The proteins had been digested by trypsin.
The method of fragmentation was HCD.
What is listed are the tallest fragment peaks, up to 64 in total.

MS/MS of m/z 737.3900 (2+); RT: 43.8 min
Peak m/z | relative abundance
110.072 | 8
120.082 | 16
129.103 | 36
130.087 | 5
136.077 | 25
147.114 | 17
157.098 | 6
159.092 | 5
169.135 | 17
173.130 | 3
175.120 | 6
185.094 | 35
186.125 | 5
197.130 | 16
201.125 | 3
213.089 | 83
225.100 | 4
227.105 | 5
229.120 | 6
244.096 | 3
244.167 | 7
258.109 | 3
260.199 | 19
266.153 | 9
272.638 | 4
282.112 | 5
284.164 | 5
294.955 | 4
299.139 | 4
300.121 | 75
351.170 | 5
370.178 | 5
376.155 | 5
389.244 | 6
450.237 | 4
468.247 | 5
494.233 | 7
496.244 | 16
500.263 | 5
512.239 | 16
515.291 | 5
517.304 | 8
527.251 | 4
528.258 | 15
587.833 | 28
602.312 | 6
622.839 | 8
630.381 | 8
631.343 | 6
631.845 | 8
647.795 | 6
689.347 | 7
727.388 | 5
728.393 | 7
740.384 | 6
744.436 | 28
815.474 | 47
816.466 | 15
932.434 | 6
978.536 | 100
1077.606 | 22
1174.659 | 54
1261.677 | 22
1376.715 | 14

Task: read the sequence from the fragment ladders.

Given a precursor m/z of 737.3900 and a charge of 2+, the neutral mass equals 1472.765 Da.

With water plus a proton (19.018) as the starting point, the y ladder from the C-terminus reads:
y1 147.114: +128.096 = K
y2 260.199: +113.085 = L/I
y3 389.244: +129.045 = E
y4 517.304: +128.060 = Q
y5 630.381: +113.077 = L/I
y6 744.436: +114.055 = N
y7 815.474: +71.038 = A
y8 978.536: +163.062 = Y
y9 1077.606: +99.070 = V
y10 1174.659: +97.053 = P
y11 1261.677: +87.018 = S
y12 1376.715: +115.038 = D
Step from the last y ion to MH+: 97.06 = P

From a start of one proton (1.007), the b ions read from the N-terminal end:
b2 213.089: +212.082 = a mass that would fit D + P
b3 300.121: +87.032 = S
b5 496.244: +196.123 = a mass that would fit P + V

PDSPVYANLQELK matches; calculated mass 1472.751 Da. The ladders do not distinguish L from I.

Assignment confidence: 99%
Assigned peaks: 147.11 y1 | 260.20 y2 | 389.24 y3 | 517.30 y4 | 630.38 y5 | 744.44 y6 | 815.47 y7 | 978.54 y8 | 1077.61 y9 | 1174.66 y10 | 587.83 y10++ | 1261.68 y11 | 631.34 y11++ | 1376.72 y12 | 213.09 b2 | 300.12 b3 | 496.24 b5 | 129.10 y1-H2O | 130.09 y1-NH3 | 622.84 y11-NH3++ | 282.11 b3-H2O | 185.09 a2 | 468.25 a5 | 728.39 precursor-H2O++ | 169.14 internal PV-CO | 197.13 internal PV | 258.11 internal QE | 266.15 internal SPV-H2O | 284.16 internal SPV | 136.08 imm. Y | 631.85 y11++ isotope